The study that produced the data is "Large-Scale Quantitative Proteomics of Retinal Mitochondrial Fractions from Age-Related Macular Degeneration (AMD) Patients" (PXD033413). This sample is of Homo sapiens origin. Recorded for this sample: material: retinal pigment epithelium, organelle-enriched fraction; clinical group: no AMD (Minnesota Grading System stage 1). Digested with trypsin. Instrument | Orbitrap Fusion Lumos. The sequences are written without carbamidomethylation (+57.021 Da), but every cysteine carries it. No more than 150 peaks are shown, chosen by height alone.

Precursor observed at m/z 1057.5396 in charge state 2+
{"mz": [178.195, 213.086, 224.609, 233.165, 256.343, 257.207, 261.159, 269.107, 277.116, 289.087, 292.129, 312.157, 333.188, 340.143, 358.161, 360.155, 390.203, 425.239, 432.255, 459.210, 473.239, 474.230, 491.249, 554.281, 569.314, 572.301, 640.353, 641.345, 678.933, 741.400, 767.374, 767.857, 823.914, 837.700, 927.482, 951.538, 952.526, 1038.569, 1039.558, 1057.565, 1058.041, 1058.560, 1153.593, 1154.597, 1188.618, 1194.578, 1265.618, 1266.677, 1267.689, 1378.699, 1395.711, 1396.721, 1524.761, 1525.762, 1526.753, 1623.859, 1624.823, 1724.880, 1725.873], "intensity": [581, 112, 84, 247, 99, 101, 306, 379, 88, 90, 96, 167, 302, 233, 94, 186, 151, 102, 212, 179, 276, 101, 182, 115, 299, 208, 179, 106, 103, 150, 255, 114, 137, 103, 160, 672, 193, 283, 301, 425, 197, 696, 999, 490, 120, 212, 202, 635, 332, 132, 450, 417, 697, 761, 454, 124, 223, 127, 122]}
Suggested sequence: LFETVEELS[Formyl]SPLTAHVTGR [90%]
Modifications: formylation on S9
Formula: C93H148N24O32
Share of listed intensity explained: 61%
Bond coverage: 14 of 18
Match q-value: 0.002
Protein match: Retinoid isomerohydrolase (RPE65, Q16518)
Residues the ladder does not order: L1-F2, P11-L12, T17-R19
What each peak is: 233.165 [a2], 261.159 [b2], 277.116 [internal-FE], 333.188 [y3], 358.161 [internal-VEE], 390.203 [b3], 432.255 [y4], 459.210 [internal-ETVE], 473.239 [b4-H2O], 491.249 [b4], 569.314 [y5], 572.301 [b5-H2O], 640.353 [y6], 741.400 [y7], 951.538 [y9], 1038.569 [y10], 1153.593 [y11], 1154.597 [y11 isotope], 1266.677 [y12], 1267.689 [y12 isotope], 1378.699 [y13-NH3], 1395.711 [y13], 1396.721 [y13 isotope], 1524.761 [y14], 1525.762 [y14 isotope], 1526.753 [y14 2nd isotope], 1724.880 [y16], 1725.873 [y16 isotope]